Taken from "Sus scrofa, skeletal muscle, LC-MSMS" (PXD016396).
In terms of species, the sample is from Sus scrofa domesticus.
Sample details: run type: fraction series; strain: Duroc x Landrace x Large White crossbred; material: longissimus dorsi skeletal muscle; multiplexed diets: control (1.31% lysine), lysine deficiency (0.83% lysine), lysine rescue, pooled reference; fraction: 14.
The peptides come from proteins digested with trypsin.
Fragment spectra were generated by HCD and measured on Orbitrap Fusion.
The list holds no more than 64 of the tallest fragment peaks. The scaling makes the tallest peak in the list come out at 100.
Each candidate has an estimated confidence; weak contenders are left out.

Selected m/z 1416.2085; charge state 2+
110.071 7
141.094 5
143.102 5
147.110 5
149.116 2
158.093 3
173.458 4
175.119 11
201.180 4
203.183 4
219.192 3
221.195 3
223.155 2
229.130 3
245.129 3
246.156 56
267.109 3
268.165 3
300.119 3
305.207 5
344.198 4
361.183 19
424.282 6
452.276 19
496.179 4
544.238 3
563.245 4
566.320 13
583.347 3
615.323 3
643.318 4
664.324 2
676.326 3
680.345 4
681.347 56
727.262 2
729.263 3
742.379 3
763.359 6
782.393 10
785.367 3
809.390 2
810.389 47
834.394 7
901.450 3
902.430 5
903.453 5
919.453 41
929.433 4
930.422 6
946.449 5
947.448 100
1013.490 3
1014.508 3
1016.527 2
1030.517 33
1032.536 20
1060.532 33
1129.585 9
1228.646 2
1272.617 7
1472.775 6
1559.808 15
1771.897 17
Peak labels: 175.119 -> y1, 246.156 -> y2, 361.183 -> y3, 563.245 -> y5, 676.326 -> y6, 763.359 -> y7, 834.394 -> y8, 1030.517 -> y10, 1129.585 -> y11, 1228.646 -> y12, 1472.775 -> y14, 1559.808 -> y15, 1771.897 -> y17, 452.276 -> b1, 566.320 -> b2, 681.347 -> b3, 810.389 -> b4, 947.448 -> b5, 1060.532 -> b6, 1272.617 -> b8, 901.450 -> b13^2+, 158.093 -> y1-NH3, 229.130 -> y2-NH3, 1013.490 -> y10-NH3, 664.324 -> b3-NH3, 930.422 -> b5-NH3, 424.282 -> a1, 782.393 -> a4, 919.453 -> a5, 1032.536 -> a6, 245.129 -> int(PF), 267.109 -> int(EH), 268.165 -> int(PVA), 300.119 -> int(PDS), 344.198 -> int(PFV), 496.179 -> int(NDEH), 544.238 -> int(PDSPF), 110.071 -> imm(H)
Leading candidate: [+304.2054]-FNDEHIPDSPFVVPVASLSDDAR
Certainty: 99%
PTMs: an iTRAQ 8-plex tag on the N-terminus; Chemical formula: C119[13C]7H191N32[15N]O41; Precursor mass error: -2.0 ppm; Intensity explained: 86%; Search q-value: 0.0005; Stretches of unproven order: P7-D8, P10-F11, P14-V15, S19-D20